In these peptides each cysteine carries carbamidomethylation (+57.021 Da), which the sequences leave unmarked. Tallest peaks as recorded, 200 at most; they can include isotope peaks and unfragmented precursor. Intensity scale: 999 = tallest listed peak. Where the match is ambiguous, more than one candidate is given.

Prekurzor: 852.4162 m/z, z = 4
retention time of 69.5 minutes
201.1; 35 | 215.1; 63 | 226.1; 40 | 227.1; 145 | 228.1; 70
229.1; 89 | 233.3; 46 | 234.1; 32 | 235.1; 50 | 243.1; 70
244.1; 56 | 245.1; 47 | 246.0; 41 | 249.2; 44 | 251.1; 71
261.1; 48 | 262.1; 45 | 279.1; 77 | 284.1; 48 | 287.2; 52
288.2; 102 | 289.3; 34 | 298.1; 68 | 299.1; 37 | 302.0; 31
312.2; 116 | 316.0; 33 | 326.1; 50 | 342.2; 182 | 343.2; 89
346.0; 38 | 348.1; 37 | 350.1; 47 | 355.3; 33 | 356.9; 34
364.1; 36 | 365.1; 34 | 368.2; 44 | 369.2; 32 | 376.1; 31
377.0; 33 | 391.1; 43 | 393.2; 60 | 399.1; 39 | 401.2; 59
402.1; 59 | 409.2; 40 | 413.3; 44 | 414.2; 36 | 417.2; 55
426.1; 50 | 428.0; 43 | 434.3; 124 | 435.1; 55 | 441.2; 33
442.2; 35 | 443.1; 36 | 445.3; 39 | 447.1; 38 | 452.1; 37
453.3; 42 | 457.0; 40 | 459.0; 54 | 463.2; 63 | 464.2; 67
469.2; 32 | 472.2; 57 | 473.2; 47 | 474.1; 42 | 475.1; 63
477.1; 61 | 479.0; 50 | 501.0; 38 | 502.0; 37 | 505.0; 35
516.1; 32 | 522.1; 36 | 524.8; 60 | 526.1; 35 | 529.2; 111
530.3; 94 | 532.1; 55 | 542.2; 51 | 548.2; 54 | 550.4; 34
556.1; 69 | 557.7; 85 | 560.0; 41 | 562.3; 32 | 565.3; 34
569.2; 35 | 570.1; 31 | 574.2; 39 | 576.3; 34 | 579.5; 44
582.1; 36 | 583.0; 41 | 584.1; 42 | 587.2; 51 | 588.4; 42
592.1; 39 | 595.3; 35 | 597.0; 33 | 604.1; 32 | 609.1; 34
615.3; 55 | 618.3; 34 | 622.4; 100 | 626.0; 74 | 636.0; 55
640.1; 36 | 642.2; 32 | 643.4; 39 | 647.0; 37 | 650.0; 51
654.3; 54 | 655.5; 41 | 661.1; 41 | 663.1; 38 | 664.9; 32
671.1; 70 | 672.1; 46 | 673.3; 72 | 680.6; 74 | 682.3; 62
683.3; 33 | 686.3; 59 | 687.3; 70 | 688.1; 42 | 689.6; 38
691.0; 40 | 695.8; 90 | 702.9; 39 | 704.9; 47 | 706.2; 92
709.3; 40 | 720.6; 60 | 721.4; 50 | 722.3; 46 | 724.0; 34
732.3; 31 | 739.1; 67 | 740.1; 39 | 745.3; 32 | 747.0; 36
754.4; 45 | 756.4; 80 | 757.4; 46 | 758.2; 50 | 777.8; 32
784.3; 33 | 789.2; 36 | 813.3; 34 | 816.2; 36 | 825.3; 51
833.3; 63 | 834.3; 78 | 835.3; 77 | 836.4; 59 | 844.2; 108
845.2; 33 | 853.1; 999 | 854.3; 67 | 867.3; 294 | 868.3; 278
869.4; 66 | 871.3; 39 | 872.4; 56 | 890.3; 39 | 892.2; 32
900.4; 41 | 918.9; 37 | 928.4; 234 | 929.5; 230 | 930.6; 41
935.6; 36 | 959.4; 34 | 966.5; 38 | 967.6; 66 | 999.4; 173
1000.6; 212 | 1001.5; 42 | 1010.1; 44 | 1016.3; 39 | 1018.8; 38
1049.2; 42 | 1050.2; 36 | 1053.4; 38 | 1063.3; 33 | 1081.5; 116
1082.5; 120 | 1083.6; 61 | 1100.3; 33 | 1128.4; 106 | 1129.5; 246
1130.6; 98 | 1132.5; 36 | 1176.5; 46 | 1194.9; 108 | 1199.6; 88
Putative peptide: INHSYAFGGTQMTVDTVENFLDVPVDYFVK, secure
Formula: C156H228N36O48S
Calculated monoisotopic mass: 3405.6227 Da
Intensity explained: 8%
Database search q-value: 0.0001
Order taken from the database: I1-Y5, G9-Q11, M12-F20, P24-D26, F28-K30
Annotation: 393.2: y3, 434.3: y7²⁺ or b4-H2O, 556.1: y4, 615.3: b5, 686.3: b6, 833.3: b7, 867.3: y7, 890.3: b8, 966.5: y8, 1081.5: y9, 1176.5: b11, 1194.9: y10

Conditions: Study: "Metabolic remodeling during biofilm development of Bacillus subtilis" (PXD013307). Derived from Bacillus subtilis subsp. subtilis NCIB 3610 = ATCC 6051 = DSM 10. Sample conditions: strain: NCIB 3610; material: pellicle biofilm cells; time: 32 h. Cleaved with trypsin. The method of fragmentation was HCD. Fragment masses are of low resolution, good to about 0.5 m/z.